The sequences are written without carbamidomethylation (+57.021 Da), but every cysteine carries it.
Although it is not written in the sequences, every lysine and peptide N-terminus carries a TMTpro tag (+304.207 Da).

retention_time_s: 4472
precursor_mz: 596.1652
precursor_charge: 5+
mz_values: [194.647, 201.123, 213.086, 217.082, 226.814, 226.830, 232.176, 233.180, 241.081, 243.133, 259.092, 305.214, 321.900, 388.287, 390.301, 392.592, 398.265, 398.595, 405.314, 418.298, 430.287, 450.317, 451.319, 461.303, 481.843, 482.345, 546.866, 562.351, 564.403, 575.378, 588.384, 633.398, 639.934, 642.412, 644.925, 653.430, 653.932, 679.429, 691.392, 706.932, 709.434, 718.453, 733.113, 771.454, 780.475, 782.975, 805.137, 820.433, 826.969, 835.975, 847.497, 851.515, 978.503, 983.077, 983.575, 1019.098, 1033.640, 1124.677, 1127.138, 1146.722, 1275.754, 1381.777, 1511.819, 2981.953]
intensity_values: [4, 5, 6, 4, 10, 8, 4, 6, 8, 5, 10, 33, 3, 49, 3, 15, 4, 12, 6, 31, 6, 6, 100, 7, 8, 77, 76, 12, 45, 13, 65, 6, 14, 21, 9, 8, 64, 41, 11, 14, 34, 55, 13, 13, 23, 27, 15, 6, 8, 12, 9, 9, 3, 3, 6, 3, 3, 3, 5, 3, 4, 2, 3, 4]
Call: LLKETLEEEKATDIK
Confidence: near certain, 99%
Modified residues: only the fixed ones | Theoretical neutral mass: 2975.7901 Da | Error: -0.2 ppm | Bonds covered: 12 of 14 | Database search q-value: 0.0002
Ions assigned: 217.082 [internal TD], 241.081 [internal EE-H2O], 243.133 [internal LE], 259.092 [internal EE], 305.214 [intact tag], 390.301 [a(1)], 418.298 [b(1)], 451.319 [y(1)], 482.345 [b(3)²⁺], 546.866 [b(4)²⁺], 562.351 [internal KE], 564.403 [y(2)], 588.384 [b(5)-H2O²⁺], 642.412 [y(6)²⁺], 644.925 [b(6)-H2O²⁺], 653.932 [b(6)²⁺], 679.429 [y(3)], 691.392 [internal EEK], 706.932 [y(7)²⁺], 709.434 [b(10)³⁺], 718.453 [b(7)²⁺], 733.113 [b(11)³⁺], 771.454 [y(8)²⁺], 780.475 [y(4)], 782.975 [b(8)²⁺], 805.137 [b(13)³⁺], 820.433 [internal EEEK], 826.969 [y(9)-H2O²⁺], 835.975 [y(9)²⁺], 847.497 [b(9)²⁺], 851.515 [y(5)]

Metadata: The protease here was trypsin. For these measurements the instrument was Orbitrap Fusion Lumos.